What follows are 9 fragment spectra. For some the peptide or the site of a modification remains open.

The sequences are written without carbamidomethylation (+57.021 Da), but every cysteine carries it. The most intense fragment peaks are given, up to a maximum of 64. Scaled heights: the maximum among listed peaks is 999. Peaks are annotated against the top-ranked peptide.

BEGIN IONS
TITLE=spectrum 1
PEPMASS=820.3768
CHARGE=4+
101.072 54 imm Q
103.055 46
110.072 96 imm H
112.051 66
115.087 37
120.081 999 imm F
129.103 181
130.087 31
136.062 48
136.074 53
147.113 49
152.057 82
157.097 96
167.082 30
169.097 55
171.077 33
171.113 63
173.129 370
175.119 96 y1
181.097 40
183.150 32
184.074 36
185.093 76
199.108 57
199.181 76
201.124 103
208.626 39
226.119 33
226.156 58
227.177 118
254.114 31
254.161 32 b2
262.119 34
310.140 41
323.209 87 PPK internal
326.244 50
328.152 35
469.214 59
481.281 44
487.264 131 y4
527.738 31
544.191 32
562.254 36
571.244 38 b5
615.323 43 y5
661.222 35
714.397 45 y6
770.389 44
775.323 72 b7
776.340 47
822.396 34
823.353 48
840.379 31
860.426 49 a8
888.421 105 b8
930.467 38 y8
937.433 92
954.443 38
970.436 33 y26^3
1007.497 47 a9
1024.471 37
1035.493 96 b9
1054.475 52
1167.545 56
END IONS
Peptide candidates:
- RPDSDFGLFPPKSS[Phospho]PHAESSQSEVQPSQR with an M+1 precursor 0.45
- RPDSDFGLFPPKSSPHAES[Phospho]SQSEVQPSQR with an M+1 precursor 0.15
- RPDSDFGLFPPKSSPHAESS[Phospho]QSEVQPSQR with an M+1 precursor 0.15
- RPDSDFGLFPPKS[Phospho]SPHAESSQSEVQPSQR with an M+1 precursor 0.10

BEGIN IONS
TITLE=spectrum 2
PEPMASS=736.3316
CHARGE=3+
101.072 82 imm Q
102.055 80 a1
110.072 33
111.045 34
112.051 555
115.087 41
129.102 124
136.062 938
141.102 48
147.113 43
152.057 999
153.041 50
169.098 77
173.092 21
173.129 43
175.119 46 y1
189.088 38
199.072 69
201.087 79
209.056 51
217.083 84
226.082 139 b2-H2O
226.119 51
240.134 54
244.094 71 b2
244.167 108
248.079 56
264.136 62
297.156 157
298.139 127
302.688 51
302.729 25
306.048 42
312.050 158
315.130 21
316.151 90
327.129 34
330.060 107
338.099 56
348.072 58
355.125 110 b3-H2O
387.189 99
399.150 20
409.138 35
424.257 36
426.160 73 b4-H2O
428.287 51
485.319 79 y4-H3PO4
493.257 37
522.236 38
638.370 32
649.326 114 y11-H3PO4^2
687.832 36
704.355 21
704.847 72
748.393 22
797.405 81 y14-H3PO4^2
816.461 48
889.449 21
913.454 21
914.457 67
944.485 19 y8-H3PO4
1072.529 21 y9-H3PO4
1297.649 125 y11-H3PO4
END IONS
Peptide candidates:
- ENEAAPAQPQQQSEDKIS[Phospho]R with an M+1 precursor 0.85
- ENEAAPAQPQQQS[Phospho]EDKISR with an M+1 precursor 0.05

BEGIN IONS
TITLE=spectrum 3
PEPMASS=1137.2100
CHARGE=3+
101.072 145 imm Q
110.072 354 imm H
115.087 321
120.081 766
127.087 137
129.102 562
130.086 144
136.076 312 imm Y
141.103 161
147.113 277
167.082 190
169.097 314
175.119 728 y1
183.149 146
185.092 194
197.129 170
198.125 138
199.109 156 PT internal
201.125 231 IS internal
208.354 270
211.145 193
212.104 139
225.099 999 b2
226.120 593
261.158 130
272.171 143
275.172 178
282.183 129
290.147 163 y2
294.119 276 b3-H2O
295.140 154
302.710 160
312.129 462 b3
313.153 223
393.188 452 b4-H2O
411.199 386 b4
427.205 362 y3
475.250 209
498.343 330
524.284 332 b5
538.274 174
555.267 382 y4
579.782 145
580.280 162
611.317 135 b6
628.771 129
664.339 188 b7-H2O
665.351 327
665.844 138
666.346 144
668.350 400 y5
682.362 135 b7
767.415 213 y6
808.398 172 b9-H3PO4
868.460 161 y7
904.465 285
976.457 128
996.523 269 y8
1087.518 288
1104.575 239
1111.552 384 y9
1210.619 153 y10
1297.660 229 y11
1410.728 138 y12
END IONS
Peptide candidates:
- SHSVISAGS[Phospho]PTSTVLASGYDLSVDQTVIQHDR with an M+2 precursor 0.70
- SHSVISAGSPTS[Phospho]TVLASGYDLSVDQTVIQHDR with an M+2 precursor 0.05
- SHSVISAGSPTSTVLAS[Phospho]GYDLSVDQTVIQHDR with an M+2 precursor 0.05
- SHSVISAGSPTST[Phospho]VLASGYDLSVDQTVIQHDR with an M+2 precursor 0.05

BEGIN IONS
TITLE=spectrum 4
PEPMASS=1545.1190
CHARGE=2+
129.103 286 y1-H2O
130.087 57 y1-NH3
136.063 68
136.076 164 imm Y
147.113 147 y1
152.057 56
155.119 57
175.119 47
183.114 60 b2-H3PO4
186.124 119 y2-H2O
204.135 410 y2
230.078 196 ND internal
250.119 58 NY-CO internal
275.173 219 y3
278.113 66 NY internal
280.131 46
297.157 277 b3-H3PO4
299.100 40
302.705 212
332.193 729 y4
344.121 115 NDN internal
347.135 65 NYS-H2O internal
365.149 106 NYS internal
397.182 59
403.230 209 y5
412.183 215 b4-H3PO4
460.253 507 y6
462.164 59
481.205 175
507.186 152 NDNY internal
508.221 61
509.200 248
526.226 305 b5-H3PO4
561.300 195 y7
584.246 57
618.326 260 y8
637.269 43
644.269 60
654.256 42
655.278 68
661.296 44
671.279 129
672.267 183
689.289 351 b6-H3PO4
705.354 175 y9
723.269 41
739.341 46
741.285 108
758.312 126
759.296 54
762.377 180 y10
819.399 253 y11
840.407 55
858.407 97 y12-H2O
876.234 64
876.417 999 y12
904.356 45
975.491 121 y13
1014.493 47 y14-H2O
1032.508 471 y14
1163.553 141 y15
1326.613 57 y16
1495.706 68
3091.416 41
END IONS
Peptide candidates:
- S[Phospho]INDNYSYNSSSAYDYMGVGGGSGTGAGAGK with an M+2 precursor 0.75
- S[Phospho]INDNYSYN[Deamidated]SSSAYDYMGVGGGSGTGAGAGK with an M+1 precursor 0.10

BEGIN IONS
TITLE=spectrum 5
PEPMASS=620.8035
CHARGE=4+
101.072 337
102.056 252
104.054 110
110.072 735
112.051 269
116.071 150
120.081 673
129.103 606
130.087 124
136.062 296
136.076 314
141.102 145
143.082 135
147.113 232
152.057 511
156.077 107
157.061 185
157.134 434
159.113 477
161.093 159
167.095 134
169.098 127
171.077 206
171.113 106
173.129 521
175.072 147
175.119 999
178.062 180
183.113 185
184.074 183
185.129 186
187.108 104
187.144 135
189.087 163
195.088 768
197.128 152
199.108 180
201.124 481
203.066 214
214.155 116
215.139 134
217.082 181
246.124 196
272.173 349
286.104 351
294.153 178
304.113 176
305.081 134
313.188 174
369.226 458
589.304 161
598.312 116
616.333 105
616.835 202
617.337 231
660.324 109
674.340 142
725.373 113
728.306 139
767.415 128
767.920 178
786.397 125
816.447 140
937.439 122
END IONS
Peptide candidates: unknown

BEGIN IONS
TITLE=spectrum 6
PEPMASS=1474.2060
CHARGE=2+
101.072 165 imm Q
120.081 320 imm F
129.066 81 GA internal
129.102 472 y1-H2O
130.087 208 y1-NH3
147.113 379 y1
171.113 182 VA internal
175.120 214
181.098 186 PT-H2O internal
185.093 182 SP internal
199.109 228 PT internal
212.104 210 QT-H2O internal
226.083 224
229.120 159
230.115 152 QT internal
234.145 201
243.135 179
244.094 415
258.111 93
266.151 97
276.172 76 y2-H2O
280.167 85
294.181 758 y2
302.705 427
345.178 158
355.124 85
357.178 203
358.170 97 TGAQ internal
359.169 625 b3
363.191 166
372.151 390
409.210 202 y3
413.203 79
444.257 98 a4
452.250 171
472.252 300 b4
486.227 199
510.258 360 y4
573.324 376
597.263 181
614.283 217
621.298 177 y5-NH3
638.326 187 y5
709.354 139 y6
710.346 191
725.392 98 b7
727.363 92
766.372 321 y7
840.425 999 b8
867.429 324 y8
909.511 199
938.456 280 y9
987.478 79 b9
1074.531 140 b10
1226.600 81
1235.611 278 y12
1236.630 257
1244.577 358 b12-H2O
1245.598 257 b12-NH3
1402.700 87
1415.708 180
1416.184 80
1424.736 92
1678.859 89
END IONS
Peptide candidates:
- SDRIPGVDFSTSPVAT[Phospho]PTVATGAQTDFK with an M+2 precursor 0.55
- SDRIPGVDFSTS[Phospho]PVATPTVATGAQTDFK with an M+2 precursor 0.30
- SDRIPGVDFST[Phospho]SPVATPTVATGAQTDFK with an M+2 precursor 0.10

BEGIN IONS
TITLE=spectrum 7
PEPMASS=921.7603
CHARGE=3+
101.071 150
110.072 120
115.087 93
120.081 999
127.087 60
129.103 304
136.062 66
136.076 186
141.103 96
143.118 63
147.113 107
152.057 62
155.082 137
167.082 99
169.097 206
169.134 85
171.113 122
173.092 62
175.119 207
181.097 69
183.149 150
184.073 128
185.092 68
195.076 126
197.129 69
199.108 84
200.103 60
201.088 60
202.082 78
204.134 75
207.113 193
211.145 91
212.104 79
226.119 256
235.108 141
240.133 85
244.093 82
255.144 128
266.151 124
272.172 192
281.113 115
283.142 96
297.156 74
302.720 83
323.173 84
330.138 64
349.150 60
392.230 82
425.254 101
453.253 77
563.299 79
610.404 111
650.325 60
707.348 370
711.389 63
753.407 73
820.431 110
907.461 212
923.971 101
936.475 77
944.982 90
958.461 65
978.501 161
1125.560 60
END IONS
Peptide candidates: none found

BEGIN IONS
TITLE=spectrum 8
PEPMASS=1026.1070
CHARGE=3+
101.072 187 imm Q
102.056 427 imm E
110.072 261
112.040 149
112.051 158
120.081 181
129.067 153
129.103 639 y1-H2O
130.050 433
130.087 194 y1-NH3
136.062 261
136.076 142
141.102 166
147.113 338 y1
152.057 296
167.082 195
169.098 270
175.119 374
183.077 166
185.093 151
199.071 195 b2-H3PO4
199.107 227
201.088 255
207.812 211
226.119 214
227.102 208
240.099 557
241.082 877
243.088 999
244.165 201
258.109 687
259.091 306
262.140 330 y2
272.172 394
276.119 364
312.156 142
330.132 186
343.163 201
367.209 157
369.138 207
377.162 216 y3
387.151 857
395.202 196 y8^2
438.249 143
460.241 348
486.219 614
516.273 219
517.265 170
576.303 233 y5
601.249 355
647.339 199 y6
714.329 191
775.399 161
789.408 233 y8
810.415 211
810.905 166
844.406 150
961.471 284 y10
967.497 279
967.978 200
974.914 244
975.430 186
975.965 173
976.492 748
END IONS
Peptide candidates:
- S[Phospho]EQVDLT[Phospho]TIPISPEGGNTN[Deamidated]GDAAAAKDDK with an M+1 precursor 0.45
- S[Phospho]EQVDLT[Phospho]TIPISPEGGN[Deamidated]TNGDAAAAKDDK with an M+1 precursor 0.10
- S[Phospho]EQVDLTTIPIS[Phospho]PEGGNTNGDAAAAKDDK with an M+2 precursor 0.05

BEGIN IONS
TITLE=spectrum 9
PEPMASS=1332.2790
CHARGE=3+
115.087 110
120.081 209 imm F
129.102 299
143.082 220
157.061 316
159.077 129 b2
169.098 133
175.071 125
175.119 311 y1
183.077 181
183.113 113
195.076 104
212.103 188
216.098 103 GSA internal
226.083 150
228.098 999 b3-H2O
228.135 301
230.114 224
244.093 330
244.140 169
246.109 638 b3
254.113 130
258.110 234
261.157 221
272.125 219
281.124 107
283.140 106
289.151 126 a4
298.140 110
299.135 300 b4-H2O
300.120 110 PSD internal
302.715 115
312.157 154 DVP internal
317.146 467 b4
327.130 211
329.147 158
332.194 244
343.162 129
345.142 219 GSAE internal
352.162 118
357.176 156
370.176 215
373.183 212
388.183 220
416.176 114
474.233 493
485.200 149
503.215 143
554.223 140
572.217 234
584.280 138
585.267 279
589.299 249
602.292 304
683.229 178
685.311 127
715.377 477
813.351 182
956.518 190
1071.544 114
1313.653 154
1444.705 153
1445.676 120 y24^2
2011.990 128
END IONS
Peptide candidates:
- TGSAETDASNAVRFGRLTLDYTIDVPSCPPPSDFT[Phospho]R with an M+1 precursor 0.15
- TGSAETDASNAVRFGRLTLDYTIDVPSCPPPS[Phospho]DFTR with an M+1 precursor 0.10

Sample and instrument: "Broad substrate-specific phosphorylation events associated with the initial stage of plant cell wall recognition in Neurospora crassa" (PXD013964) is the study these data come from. Origin (species): Neurospora crassa. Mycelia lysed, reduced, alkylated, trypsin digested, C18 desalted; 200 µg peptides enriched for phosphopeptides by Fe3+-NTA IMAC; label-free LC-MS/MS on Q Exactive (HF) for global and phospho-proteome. The peptides result from digestion with trypsin.